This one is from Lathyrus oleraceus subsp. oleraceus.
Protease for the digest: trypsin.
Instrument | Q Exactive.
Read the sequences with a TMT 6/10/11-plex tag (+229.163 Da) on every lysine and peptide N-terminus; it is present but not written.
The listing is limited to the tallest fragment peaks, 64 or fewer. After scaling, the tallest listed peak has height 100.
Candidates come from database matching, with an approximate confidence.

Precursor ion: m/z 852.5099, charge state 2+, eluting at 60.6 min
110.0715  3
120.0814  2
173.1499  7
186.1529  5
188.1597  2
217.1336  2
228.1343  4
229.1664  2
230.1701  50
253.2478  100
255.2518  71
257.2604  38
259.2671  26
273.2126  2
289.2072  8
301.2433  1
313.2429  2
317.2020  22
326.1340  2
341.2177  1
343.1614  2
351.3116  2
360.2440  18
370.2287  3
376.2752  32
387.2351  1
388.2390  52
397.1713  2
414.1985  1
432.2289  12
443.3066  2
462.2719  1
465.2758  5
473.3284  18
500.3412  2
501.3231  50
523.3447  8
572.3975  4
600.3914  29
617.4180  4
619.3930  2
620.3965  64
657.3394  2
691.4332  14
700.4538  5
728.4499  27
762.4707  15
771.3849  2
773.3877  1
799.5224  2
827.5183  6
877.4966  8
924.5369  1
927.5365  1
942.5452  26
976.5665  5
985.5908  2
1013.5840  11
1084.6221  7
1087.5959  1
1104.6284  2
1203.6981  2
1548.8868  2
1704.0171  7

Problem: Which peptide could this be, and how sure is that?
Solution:
- SAIVQVDAAPFK, 99%

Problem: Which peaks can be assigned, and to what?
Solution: y1 +K = 376.2752, y2 +F = 523.3447, y3 +P = 620.3965, y4 +A = 691.4332, y5 +A = 762.4707, y6 +D = 877.4966, y7 +V = 976.5665, y8 +Q = 1104.6284, y9 +V = 1203.6981, b1 +S = 317.2020, b2 +A = 388.2390, b3 +I = 501.3231, b4 +V = 600.3914, b5 +Q = 728.4499, b6 +V = 827.5183, b7 +D = 942.5452, b8 +A = 1013.5840, b9 +A = 1084.6221, y8-NH3 = 1087.5959, b2-H2O = 370.2287, b7-H2O = 924.5369, a1 = 289.2072, a2 = 360.2440, a3 = 473.3284, a4 = 572.3975, a5 = 700.4538, a6 = 799.5224, a8 = 985.5908, precursor = 1704.0171, internal VQ = 228.1343, internal IVQ = 341.2177, internal QVD = 343.1614, internal QVDA = 414.1985, F immonium = 120.0814, whole tag = 230.1701

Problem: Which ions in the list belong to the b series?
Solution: b1, b2, b3, b4, b5, b6, b7, b8 and b9.